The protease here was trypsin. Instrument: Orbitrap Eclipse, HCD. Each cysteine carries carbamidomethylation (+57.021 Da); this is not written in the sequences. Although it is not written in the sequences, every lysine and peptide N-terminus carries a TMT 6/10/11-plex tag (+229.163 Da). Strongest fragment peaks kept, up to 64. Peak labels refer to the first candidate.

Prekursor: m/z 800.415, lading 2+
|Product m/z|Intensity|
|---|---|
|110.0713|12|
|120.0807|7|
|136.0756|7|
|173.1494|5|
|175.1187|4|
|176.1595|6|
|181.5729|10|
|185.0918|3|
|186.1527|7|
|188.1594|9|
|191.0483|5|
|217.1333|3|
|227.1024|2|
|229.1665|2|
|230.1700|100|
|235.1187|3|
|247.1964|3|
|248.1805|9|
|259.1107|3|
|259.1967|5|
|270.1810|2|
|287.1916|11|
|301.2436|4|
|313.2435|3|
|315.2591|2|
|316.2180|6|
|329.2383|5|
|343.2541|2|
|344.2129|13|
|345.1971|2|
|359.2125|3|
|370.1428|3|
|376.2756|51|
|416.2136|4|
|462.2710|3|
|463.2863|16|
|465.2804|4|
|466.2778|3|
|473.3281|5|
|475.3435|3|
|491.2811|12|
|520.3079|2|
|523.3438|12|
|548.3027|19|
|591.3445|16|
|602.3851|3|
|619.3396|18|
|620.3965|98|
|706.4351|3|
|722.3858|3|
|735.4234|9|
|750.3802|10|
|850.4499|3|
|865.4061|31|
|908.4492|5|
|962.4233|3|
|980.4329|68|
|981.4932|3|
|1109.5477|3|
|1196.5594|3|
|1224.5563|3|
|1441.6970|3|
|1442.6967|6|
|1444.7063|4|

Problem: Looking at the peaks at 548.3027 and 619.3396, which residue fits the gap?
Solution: Gap 71.0369: alanine (A), residue mass 71.0371.

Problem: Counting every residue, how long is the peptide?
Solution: 11 residues long.

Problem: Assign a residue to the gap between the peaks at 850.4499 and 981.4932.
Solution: Measured gap 131.0433 versus residue mass 131.0405: a match to methionine (M).

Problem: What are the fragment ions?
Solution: 376.2756 = y(1); 523.3438 = y(2); 620.3965 = y(3); 735.4234 = y(4); 850.4499 = y(5); 981.4932 = y(6); 1109.5477 = y(8); 287.1916 = b(1); 344.2129 = b(2); 491.2811 = b(3); 548.3027 = b(4); 619.3396 = b(5); 750.3802 = b(6); 865.4061 = b(7); 980.4329 = b(8); 1224.5563 = b(10); 602.3851 = y(3)-H2O; 962.4233 = b(8)-H2O; 259.1967 = a(1); 316.2180 = a(2); 463.2863 = a(3); 520.3079 = a(4); 591.3445 = a(5); 722.3858 = a(6); 1196.5594 = a(10); 120.0807 = F immonium; 230.1700 = cleaved tag

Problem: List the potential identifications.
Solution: GGFGAMDDPFK [almost certain, 99%]

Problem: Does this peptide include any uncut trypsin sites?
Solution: Missed sites: 0.

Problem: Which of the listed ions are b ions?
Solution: b1, b2, b3, b4, b5, b6, b7, b8 and b10.

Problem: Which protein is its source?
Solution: Epidermal growth factor receptor substrate 15-like 1 (Eps15l1, Q60902), residues 590 to 600.